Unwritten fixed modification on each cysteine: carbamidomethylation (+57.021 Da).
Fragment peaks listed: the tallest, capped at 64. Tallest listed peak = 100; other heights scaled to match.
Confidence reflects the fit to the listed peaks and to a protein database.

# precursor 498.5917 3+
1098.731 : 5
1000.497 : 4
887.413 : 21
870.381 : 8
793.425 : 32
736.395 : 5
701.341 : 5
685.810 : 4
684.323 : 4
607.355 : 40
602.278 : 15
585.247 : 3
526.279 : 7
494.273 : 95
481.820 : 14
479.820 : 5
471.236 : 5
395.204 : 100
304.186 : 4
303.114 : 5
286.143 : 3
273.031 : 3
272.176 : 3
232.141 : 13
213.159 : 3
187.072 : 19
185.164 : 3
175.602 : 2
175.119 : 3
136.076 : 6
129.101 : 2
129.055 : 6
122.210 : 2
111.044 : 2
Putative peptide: IWNGMVGELVYGR (high)
PTMs: none
Precursor error: +2.4 ppm
Cleavages seen: 9 of 12
From protein: Glutamate receptor 3 (GRIA3, P42263)
Position in protein: 489-501
Organism: Homo sapiens
Annotated peaks:
* 136.076 = imm(Y)
* 175.119 = y1
* 185.164 = internal LV-CO
* 187.072 = internal GE
* 213.159 = internal LV
* 232.141 = y2
* 272.176 = a2
* 286.143 = internal VGE
* 303.114 = internal NGM
* 304.186 = y5++
* 395.204 = y3
* 471.236 = b4
* 494.273 = y4
* 585.247 = b5-NH3
* 602.278 = b5
* 607.355 = y5
* 684.323 = b6-NH3
* 701.341 = b6
* 736.395 = y6
* 793.425 = y7
* 870.381 = b8-NH3
* 887.413 = b8
* 1000.497 = b9

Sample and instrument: Taxon: Homo sapiens. Peptides were produced with trypsin as the protease. Fragmentation: HCD.